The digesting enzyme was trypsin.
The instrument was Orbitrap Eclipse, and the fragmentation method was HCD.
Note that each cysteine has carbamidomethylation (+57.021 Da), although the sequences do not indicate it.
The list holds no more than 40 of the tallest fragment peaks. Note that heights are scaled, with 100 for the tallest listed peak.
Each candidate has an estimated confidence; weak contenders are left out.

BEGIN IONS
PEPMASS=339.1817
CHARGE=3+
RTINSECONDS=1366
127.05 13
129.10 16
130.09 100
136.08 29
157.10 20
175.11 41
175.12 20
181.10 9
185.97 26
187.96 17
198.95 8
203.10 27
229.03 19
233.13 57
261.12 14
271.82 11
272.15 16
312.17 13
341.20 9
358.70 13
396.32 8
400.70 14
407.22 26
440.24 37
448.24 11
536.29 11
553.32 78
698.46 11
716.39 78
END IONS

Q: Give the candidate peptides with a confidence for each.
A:
1. TTPYLQHR [firm]

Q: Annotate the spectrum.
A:
- y2, 312.17
- y3, 440.24
- y4, 553.32
- y5, 716.39
- y5²⁺, 358.70
- y6²⁺, 407.22
- y6³⁺, 271.82
- b2, 203.10
- y4-NH3, 536.29
- a2, 175.11
- internal PY-CO, 233.13
- internal PY, 261.12
- Imm-Y, 136.08